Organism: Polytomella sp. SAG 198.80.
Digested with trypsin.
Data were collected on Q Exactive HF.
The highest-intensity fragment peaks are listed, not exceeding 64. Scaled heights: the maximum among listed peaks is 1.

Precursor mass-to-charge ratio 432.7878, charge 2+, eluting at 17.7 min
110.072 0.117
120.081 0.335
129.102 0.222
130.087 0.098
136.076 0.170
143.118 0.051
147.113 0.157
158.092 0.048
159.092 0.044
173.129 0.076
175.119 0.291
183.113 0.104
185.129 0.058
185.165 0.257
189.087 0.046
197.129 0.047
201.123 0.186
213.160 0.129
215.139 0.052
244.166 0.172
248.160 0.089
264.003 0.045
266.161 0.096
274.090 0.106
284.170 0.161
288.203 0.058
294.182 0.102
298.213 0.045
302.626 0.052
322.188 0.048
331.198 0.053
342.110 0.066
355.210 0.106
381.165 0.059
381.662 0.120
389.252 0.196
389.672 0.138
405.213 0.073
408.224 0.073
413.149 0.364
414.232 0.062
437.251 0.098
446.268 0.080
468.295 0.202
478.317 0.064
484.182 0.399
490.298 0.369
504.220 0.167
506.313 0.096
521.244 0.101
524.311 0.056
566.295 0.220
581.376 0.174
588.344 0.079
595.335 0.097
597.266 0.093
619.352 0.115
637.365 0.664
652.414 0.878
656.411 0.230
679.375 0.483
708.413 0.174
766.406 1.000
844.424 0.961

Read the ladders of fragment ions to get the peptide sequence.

Precursor m/z 432.7878 at 2+ works out to 863.561 Da neutral mass.

y ladder, starting at 19.018 for water plus a proton, read from the C-terminus:
y1 147.113: +128.095 = K
y2 284.170: +137.057 = H
y3 355.210: +71.040 = A
y4 468.295: +113.085 = L/I
y5 581.376: +113.081 = L/I
y6 652.414: +71.038 = A
From the last y ion to the whole peptide (MH+): 212.15 = a gap that fits L/I + V (order open)

Sequence with mass gaps: (212.15 Da)ALLAHK. I and L are not distinguished.

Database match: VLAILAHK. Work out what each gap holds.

212.15: VL, 212.152 by calculation
Calculated mass 863.559 Da; observed 863.561 Da.

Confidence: 0.99
What each peak is:
ion	m/z
y1	147.113
y2	284.170
y3	355.210
y4	468.295
y5	581.376
y6	652.414
b2	213.160
y1-H2O	129.102
y1-NH3	130.087
y2-H2O	266.161
a2	185.165
Imm-H	110.072